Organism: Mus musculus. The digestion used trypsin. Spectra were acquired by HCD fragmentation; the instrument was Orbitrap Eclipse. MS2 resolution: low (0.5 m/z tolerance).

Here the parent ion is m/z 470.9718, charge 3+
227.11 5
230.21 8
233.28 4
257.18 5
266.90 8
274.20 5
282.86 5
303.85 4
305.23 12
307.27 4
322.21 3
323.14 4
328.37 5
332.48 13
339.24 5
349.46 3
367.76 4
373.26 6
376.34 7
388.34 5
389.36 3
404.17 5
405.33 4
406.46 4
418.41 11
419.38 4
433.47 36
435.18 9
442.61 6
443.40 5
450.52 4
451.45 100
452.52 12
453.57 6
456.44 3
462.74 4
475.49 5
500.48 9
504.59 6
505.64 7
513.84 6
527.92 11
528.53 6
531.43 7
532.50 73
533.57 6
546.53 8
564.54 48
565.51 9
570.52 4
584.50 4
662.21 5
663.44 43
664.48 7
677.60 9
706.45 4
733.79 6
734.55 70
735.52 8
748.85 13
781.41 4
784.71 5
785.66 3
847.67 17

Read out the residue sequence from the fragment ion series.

The precursor sits at m/z 470.9718 with charge 3+, so the neutral mass is 1409.894 Da.

The y ions, taken from the C-terminus, build up from water plus a proton (19.018):
y1 451.45: +432.43 = K(+304.21)
y2 564.54: +113.09 = L/I
y3 677.60: +113.06 = L/I
Gap from the last y ion to MH+: 733.30 = a gap of unknown composition

From the N-terminus, the b series, with one proton (1.007) as its origin:
b2 532.50: +531.49 = a gap consistent with A + R, or L/I + N, or Q + V, after taking off the terminal +304.21
b3 663.44: +130.94 = M
b4 734.55: +71.11 = A
b5 847.67: +113.12 = L/I
Spacing between the final b ion and MH+ minus water: 545.22 = a gap consistent with K(+304.21) + L/I

Together the steps give [gap 531.49]MALLK[TMTpro], with each open stretch written as its mass. Each L may be isoleucine.

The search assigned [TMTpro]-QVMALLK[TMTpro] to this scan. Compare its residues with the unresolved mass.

[TMTpro]-QV accounts for the 531.49 gap (calc. 531.334).
Calculated mass 1409.893 Da; observed 1409.894 Da.

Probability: 98%
Labelled peaks: b2(2+) (266.90), b3(2+) (332.48), b1 or y1-18 (433.47), y1 (451.45), y1+i (452.52), b2 (532.50), b2+i (533.57), y2-18 (546.53), y2 (564.54), y2+i (565.51), b3 (663.44), b3+i (664.48), y3 (677.60), b4 (734.55), b4+i (735.52), b5 (847.67)